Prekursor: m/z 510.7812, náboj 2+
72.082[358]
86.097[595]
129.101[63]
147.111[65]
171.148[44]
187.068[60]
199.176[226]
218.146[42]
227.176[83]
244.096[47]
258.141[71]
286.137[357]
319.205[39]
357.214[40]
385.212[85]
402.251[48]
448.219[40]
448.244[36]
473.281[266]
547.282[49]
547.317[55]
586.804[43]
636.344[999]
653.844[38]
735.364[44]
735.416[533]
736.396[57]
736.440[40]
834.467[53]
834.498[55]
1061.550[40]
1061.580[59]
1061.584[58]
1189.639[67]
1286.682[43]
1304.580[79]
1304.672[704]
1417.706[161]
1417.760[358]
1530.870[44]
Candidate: ADVVYANLR
Probability: 0.99
Mods: none
Calculated monoisotopic mass: 1019.5400 Da
Matched intensity: 57%
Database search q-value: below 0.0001
Order not shown by the fragments: A1-D2, N7-R9
Peak identities:
y3 402.251
y4 473.281
y5 636.344
y6 735.416
y7 834.498
b2 187.068
b3 286.137
b4 385.212
a3 258.141
a4 357.214
internal VYAN 448.219
immonium V 72.082
immonium L/I 86.097
Likely also present: ILDQSADKIVETAK, 3+, precursor 510.95. Ions: y1 147.111, y2 218.146, b2 227.176, y4 448.244, y10 1061.584, y11 1189.639, y12 1304.672, y13 1417.760

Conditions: Sample conditions: organism: Lactobacillus reuteri; strain: ATCC 23272; material: cell pellet; time: 60 h growth; medium: MRS broth, anaerobic. The peptides result from digestion with trypsin. The measurements were made on TripleTOF 5600.